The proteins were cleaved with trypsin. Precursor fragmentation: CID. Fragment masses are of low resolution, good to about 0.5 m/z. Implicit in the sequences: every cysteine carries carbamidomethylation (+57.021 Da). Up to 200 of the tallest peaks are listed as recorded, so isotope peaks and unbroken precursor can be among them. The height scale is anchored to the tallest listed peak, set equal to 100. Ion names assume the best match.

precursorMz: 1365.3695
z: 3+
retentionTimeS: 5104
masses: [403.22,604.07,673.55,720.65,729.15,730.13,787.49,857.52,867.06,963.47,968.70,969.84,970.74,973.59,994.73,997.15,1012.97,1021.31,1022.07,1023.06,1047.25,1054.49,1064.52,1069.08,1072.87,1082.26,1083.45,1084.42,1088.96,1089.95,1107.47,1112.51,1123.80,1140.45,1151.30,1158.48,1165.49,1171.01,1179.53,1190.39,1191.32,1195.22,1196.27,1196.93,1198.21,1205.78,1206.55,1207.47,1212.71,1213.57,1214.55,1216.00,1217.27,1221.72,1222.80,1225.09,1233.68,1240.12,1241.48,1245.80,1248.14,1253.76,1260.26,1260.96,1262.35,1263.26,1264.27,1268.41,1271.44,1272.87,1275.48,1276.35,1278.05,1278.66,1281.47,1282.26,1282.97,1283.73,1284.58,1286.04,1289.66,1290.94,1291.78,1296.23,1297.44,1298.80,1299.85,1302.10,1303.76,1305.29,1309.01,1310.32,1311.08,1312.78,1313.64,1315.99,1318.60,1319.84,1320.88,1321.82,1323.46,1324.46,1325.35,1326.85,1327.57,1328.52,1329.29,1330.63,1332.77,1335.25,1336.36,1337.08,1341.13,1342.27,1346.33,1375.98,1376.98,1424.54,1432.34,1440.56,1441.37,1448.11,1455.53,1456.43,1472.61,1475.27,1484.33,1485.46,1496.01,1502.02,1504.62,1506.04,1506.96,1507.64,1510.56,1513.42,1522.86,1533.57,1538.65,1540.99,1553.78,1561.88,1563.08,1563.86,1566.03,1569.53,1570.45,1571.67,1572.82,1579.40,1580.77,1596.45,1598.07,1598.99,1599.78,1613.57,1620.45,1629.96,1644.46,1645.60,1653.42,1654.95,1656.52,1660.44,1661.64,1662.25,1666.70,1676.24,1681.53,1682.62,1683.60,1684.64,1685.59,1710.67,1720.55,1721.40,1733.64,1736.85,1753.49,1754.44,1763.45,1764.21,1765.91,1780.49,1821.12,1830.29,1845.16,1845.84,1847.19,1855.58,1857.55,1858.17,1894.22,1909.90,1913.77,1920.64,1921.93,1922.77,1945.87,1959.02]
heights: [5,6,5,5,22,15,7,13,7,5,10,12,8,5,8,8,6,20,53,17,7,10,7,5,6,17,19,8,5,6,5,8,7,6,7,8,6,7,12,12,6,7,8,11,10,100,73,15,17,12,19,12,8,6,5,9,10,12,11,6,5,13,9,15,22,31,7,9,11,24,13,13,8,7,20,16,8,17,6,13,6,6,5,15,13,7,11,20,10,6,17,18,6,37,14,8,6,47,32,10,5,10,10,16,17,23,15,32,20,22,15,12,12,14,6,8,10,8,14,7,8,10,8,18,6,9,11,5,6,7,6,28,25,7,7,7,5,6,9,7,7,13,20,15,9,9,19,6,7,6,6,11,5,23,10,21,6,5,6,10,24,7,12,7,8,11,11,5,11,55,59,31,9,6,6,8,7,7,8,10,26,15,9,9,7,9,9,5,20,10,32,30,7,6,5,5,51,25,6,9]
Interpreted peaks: {"403.22": "y3", "857.52": "y7", "1064.52": "b10-H2O", "1205.78": "y21++", "1212.71": "y10", "1262.35": "y22++", "1319.84": "y23++", "1327.57": "y11 or b24++", "1455.53": "b13", "1563.08": "y27++", "1662.25": "y29++", "1666.70": "b15-NH3", "1682.62": "b30++", "1763.45": "y31++", "1857.55": "y33++", "1921.93": "y34++"}
Hits:
- HLEGMSDQAIMELN(+0.98)LPTGIPIVYELDQNLKPTKPMR selected as M+1 (90%)
Modifications: deamidation on N14 | Formula: C180H294N46O56S3 | Monoisotopic mass: 4092.0734 Da | Intensity explained: 17% | Order not shown by the fragments: H1-L2, G4-M5, S6-D7, Q8-A9, I10-L13, P16-D26, Q27-L29, P31-K33, P34-R36